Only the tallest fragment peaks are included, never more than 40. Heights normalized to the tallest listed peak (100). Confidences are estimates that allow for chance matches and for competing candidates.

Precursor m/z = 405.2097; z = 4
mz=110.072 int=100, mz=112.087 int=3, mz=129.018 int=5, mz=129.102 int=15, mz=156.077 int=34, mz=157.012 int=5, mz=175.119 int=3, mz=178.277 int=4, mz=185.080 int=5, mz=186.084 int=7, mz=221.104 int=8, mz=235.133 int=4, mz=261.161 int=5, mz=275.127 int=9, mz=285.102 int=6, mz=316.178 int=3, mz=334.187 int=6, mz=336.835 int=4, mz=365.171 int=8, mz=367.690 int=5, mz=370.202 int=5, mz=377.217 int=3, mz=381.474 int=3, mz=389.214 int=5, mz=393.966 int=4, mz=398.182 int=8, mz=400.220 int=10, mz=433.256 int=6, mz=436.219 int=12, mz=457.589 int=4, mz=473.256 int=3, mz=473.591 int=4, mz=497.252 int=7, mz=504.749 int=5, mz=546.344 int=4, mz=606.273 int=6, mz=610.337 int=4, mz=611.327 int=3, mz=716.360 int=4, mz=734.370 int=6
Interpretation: HM(+15.99)IVIHHKGGQAHH (confidence 0.85); H(+15.99)MIVIHHKGGQAHH (confidence 0.15)
Positional isomers that this scan does not fully resolve.
Modified residues: oxidation on M2; Molecular formula: C70H108N26O17S; Theoretical neutral mass: 1616.8106 Da; Backbone bonds with an ion: 9 of 13; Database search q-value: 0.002; Organism: Homo sapiens; Observed mass: 1616.810 Da; Order not shown by the fragments: H1-M2, G10-H13
Fragment assignments, taking the likeliest candidate: 110.072 imm. H | 156.077 y1 | 221.104 b2-CH4SO | 275.127 y5²⁺ | 285.102 b2 | 334.187 y12⁴⁺ | 336.835 y9³⁺ | 367.690 y7²⁺ | 389.214 p-CH4SO⁴⁺ | 398.182 b3 | 433.256 b4-CH4SO | 436.219 y8²⁺ | 497.252 b4 | 504.749 y9²⁺ | 546.344 b5-CH4SO | 606.273 y6 | 610.337 b5 | 734.370 y7

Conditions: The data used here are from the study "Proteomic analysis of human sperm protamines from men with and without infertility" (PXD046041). The specimen is from Homo sapiens. Sample conditions: material: sperm; extract: acid-extracted protamines, gel bands of protamine 1 and 2. Proteolytic enzyme: chymotrypsin. The data come from Orbitrap Fusion Lumos.